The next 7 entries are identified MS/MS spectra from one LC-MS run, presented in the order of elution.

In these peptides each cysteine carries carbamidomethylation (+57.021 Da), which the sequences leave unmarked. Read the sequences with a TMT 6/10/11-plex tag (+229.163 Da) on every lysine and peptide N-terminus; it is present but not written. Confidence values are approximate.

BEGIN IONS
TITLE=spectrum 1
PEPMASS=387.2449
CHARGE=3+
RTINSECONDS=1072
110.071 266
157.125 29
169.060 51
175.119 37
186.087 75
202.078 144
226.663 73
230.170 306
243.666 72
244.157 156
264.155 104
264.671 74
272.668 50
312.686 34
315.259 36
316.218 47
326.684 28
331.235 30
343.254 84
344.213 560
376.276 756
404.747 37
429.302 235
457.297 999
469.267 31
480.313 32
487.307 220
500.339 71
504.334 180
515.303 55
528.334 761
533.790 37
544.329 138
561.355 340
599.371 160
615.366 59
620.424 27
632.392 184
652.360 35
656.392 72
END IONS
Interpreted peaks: y1+ at 376.276, y2+ at 504.334, y3+ at 561.355, y4+ at 632.392, b1+ at 344.213, b2+ at 457.297, b3+ at 528.334, b4+ at 599.371, b5+ at 656.392, y2-NH3+ at 487.307, y2-NH3++ at 244.157, y3-NH3+ at 544.329, y3-NH3++ at 272.668, y4-NH3+ at 615.366, a1+ at 316.218, a2+ at 429.302, a3+ at 500.339, int. GQ at 186.087, whole tag at 230.170
Candidates: {"NLAAGQK": 0.99}

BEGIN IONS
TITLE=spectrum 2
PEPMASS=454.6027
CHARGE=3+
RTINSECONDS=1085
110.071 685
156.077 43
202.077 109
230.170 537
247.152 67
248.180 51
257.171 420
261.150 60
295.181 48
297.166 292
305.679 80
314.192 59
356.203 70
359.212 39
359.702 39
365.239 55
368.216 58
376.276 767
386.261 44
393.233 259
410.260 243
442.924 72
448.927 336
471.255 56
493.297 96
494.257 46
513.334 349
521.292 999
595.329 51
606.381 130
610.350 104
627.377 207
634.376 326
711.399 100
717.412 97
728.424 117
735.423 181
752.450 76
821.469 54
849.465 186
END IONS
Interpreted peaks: y1+ at 376.276, y2+ at 513.334, y2++ at 257.171, y3+ at 627.377, y3++ at 314.192, y4+ at 728.424, b1+ at 393.233, b2+ at 521.292, b3+ at 634.376, b4+ at 735.423, b5+ at 849.465, y3-NH3+ at 610.350, y3-NH3++ at 305.679, y4-NH3+ at 711.399, y4-NH3++ at 356.203, b4-H2O+ at 717.412, a1+ at 365.239, a2+ at 493.297, a3+ at 606.381, a5+ at 821.469, parent-NH3+++ at 448.927, imm(H) at 110.071, whole tag at 230.170
Candidates: {"YQITNHK": 0.99}

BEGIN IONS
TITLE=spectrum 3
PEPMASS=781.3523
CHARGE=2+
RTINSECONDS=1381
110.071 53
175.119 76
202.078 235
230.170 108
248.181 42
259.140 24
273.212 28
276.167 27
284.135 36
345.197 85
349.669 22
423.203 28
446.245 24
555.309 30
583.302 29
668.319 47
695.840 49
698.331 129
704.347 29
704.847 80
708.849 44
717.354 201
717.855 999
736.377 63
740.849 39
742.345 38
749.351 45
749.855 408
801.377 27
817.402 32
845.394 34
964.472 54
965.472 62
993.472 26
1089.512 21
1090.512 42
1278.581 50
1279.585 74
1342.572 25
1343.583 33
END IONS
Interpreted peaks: y1+ at 175.119, y2+ at 276.167, y3+ at 423.203, b1+ at 345.197, b2+ at 446.245, b3+ at 583.302, b4+ at 698.331, b5+ at 845.394, y2-NH3+ at 259.140, a3+ at 555.309, a5+ at 817.402, parent-CH4SO++ at 749.351, imm(H) at 110.071, whole tag at 230.170
Candidates: {"DTHDFFM[Oxidation]M[Oxidation]TR": 0.99}

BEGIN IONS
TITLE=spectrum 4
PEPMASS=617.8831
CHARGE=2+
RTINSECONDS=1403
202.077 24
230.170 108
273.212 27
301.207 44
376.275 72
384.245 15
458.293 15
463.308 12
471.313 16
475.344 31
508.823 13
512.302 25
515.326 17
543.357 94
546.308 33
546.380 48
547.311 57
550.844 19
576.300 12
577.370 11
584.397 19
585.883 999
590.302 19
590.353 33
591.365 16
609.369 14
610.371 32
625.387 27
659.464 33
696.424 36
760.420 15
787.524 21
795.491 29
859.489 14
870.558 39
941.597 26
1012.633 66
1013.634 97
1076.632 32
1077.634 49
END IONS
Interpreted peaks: y1+ at 376.275, y2+ at 475.344, y3+ at 546.380, y4+ at 659.464, y5+ at 787.524, b1+ at 301.207, b3+ at 576.300, b5+ at 760.420, b6+ at 859.489, y6-CH4SO+ at 870.558, b2-CH4SO+ at 384.245, b3-CH4SO+ at 512.302, b4-CH4SO+ at 625.387, b5-CH4SO+ at 696.424, b6-CH4SO+ at 795.491, a1+ at 273.212, parent-CH4SO++ at 585.883, parent-NH3++ at 609.369, whole tag at 230.170
Candidates: {"AM[Oxidation]QLAVK": 0.90}

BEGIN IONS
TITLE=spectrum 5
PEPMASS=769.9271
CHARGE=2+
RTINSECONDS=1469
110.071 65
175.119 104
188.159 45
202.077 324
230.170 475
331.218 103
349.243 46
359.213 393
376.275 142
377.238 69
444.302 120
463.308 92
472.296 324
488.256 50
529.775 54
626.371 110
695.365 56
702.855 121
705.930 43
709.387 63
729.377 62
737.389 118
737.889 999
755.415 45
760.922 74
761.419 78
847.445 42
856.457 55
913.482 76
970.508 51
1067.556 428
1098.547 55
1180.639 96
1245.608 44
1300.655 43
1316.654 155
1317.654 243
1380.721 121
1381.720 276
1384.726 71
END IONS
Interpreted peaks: y1+ at 376.275, y2+ at 463.308, y3+ at 626.371, y4+ at 755.415, y5+ at 856.457, y6+ at 970.508, y7+ at 1067.556, y8+ at 1180.639, b1+ at 359.213, b2+ at 472.296, b6+ at 913.482, a1+ at 331.218, a2+ at 444.302, parent-H2O++ at 760.922, parent-NH3++ at 761.419, whole tag at 230.170
Candidates: {"ELPNTEYSK": 0.99}

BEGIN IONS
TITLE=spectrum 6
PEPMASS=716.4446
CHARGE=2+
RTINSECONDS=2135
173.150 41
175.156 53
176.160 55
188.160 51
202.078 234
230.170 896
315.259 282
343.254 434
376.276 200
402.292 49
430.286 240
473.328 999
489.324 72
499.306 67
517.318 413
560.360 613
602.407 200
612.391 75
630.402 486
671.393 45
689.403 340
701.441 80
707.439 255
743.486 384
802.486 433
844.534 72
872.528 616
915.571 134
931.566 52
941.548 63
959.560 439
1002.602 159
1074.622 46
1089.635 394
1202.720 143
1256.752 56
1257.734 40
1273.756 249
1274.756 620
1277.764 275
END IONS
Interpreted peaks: y1+ at 376.276, y2+ at 473.328, y3+ at 560.360, y4+ at 689.403, y5+ at 802.486, y6+ at 915.571, y7+ at 1002.602, y8+ at 1089.635, b1+ at 343.254, b2+ at 430.286, b3+ at 517.318, b4+ at 630.402, b5+ at 743.486, b6+ at 872.528, b7+ at 959.560, y4-H2O+ at 671.393, b3-H2O+ at 499.306, b4-H2O+ at 612.391, b7-H2O+ at 941.548, a1+ at 315.259, a2+ at 402.292, a3+ at 489.324, a4+ at 602.407, a6+ at 844.534, a7+ at 931.566, parent-H2O++ at 707.439, whole tag at 230.170
Candidates: {"LSSILESPK": 0.99}

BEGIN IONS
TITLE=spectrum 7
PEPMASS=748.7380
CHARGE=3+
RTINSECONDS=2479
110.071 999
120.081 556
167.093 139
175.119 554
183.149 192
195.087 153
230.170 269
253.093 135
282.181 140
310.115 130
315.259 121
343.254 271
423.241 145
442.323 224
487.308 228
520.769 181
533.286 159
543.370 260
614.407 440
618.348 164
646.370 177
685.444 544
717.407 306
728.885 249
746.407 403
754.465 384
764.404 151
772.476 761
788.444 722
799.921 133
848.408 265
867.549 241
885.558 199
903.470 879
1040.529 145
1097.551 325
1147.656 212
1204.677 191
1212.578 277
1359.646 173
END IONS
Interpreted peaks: y1+ at 175.119, y4+ at 533.286, y5+ at 646.370, y6+ at 717.407, y7+ at 788.444, y8+ at 903.470, y9+ at 1040.529, y9++ at 520.769, y10+ at 1097.551, y11+ at 1212.578, y12+ at 1359.646, b1+ at 343.254, b2+ at 442.323, b3+ at 543.370, b4+ at 614.407, b5+ at 685.444, b6+ at 772.476, b7+ at 885.558, b9+ at 1147.656, b10+ at 1204.677, b12++ at 728.885, b13++ at 764.404, b14++ at 799.921, b6-H2O+ at 754.465, b7-H2O+ at 867.549, a1+ at 315.259, int. GH-CO at 167.093, int. GH at 195.087, int. HD at 253.093, int. DGH at 310.115, imm(H) at 110.071, imm(F) at 120.081, whole tag at 230.170
Candidates: {"IVTAASLFDGHDAAINIMR": 0.99}

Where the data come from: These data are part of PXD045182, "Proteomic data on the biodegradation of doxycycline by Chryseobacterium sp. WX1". Origin (species): Chryseobacterium sp. P567. Conditions of this sample: strain: WX1; material: cells; time: 24 h; medium: doxycycline degradation medium. The sample was digested using trypsin. Data were collected with HCD fragmentation on Orbitrap Exploris 480.